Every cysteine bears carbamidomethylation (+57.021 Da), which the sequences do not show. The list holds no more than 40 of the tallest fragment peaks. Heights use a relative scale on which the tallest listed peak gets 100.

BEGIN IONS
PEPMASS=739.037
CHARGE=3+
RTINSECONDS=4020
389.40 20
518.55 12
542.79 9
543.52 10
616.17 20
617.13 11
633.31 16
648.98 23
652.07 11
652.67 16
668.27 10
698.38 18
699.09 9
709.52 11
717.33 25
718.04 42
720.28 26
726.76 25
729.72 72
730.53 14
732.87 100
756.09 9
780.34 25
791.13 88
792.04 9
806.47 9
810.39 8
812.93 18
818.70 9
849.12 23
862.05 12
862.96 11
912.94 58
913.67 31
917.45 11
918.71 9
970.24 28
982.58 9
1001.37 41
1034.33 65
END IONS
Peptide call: RRGPIETYLFAMFDENQK 0.99
Matched intensity: 10%
Peak identities:
389.40: y(3)
518.55: y(4)
633.31: y(5)
709.52: b(6)
780.34: y(6)
818.70: y(13)++
982.58: y(8)

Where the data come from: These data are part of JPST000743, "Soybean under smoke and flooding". Recorded for this sample: organism: Glycine max. enzyme=trypsin. Measurements were performed with LTQ Orbitrap as the instrument. Fragment tolerance: 0.5 m/z.